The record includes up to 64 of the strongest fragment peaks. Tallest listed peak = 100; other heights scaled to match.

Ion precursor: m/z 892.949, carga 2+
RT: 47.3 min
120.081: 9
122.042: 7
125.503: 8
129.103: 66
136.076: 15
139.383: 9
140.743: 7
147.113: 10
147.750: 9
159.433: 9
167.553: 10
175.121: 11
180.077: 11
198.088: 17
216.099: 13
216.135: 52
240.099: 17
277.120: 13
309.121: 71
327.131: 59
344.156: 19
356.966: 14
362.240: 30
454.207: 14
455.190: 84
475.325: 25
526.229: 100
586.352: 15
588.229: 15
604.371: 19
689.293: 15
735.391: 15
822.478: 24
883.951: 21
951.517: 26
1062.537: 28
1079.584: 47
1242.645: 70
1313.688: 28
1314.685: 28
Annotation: y1 +K at 147.113, y3 +SK at 362.240, y4 +I at 475.325, y5 +E at 604.371, y7 +AF at 822.478, y8 +E at 951.517, y9 +Q at 1079.584, y10 +Y at 1242.645, y11 +A at 1313.688, b2 +QS at 216.099, b3 +Q at 344.156, y1-H2O at 129.103, y5-H2O at 586.352, y9-NH3 at 1062.537, b2-H2O at 198.088, b3-NH3 at 327.131, b4-H2O at 454.207, b4-NH3 at 455.190, b5-NH3 at 526.229, b6-NH3 at 689.293, parent-H2O(2+) at 883.951, SK internal at 216.135, FE internal at 277.120, imm. F at 120.081, imm. Y at 136.076, y11 isotope at 1314.685
Assignment: QSQQAYQEAFEISKK
How sure: 99%
Alternatives: -
PTMs: none | Calculated monoisotopic mass: 1783.8741 Da | Bond coverage: 11 of 14 | Protein match: 14-3-3 protein zeta/delta (YWHAZ, P63104) | Location: 144-158 | Taxon: Homo sapiens | Residues the ladder does not order: Q1-S2, A9-F10, S13-K14

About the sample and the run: The sample was prepared from Homo sapiens. Fragmented by HCD.